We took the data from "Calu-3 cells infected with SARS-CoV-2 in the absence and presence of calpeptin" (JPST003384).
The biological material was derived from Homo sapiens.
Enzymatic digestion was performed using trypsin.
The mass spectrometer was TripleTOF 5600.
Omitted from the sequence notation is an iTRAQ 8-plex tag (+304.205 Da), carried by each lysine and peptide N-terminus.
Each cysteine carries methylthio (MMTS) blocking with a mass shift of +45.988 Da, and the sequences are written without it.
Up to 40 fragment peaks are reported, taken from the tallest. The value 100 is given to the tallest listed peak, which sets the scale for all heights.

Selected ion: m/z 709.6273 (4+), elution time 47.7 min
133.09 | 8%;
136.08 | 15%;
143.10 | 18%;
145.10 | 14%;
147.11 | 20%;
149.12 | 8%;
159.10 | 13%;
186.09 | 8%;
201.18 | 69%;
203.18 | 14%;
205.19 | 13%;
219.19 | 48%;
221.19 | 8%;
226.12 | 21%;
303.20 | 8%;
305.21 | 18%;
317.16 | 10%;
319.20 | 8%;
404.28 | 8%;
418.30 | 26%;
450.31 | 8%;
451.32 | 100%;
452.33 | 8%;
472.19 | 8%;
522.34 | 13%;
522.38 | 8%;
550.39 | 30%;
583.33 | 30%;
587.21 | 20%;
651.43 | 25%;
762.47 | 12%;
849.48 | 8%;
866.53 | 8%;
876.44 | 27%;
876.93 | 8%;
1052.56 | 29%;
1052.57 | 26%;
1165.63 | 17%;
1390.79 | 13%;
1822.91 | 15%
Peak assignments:
451.32: y1
583.33: b7 2+
550.39: y2
1052.56: b6
876.44: b12 2+
418.30: b1
651.43: y3
226.12: int PQ
587.21: int PQMDD
305.21: cleaved tag
1165.63: b7
1822.91: b13
136.08: Y immonium
1390.79: b9
762.47: y4-NH3
472.19: int PQMD
866.53: y5
Suggested sequence: IYRAEDIPQMDDAFSQTVK 99%
PTMs: only the fixed ones
Elemental formula: C111[13C]14H199N31[15N]2O39S
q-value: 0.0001
Protein's organism: Homo sapiens
Precursor neutral mass: 2834.480 Da
Order not fixed by the main ion series: Y2-D6, P8-Q9, M10-D12, S15-Q16